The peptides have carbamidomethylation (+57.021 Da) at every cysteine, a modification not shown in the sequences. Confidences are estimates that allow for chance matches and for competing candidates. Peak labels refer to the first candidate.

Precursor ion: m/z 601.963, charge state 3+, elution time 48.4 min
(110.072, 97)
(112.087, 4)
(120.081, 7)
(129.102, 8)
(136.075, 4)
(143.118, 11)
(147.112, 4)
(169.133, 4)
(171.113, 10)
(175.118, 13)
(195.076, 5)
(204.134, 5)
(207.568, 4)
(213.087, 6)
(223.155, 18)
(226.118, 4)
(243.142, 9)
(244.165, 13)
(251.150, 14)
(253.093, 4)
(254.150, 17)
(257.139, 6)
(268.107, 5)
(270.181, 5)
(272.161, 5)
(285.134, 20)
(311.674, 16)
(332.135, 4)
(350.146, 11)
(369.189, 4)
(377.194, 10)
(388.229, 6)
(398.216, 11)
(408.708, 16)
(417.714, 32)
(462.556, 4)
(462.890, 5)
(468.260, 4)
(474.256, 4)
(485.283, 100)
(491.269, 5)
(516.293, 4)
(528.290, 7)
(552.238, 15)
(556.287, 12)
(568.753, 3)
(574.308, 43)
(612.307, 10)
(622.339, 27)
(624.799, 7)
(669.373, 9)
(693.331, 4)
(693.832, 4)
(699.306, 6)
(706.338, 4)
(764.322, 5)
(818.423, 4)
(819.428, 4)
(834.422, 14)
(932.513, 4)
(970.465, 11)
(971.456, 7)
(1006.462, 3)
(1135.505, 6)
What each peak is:
175.118 → y1 +R
388.229 → y3 +VN
485.283 → y4 +P
243.142 → y4++
622.339 → y5 +H
311.674 → y5++
369.189 → y6++ +D
834.422 → y7 +P
417.714 → y7++
1006.462 → y9 +GD
1135.505 → y10 +E
624.799 → y11++ +I
693.331 → y12++ +H
272.161 → b3 +ASI
556.287 → b5 +FH
669.373 → b6 +I
970.465 → b9 +EGD
468.260 → y4-NH3
408.708 → y7-H2O++
254.150 → b3-H2O
244.165 → a3
528.290 → a5
213.087 → internal DP
223.155 → internal HI-CO
251.150 → internal HI
253.093 → internal DH
257.139 → internal FH-CO
285.134 → internal FH
350.146 → internal PDH
398.216 → internal IFH
110.072 → H immonium
112.087 → R-NH3 immonium
120.081 → F immonium
693.832 → y12++ iso1
Top hit: ASIFHIEGDPDHPVNR
Estimated confidence: 0.99
Elemental formula: C79H118N24O25; Theoretical neutral mass: 1802.8700 Da; Explained intensity: 72%; Observed mass: 1802.867 Da; Residues the ladder does not order: A1-I3, G8-D9, V14-N15

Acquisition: Enzyme used for proteolysis: trypsin. Recorded with HCD fragmentation (instrument: Q Exactive HF).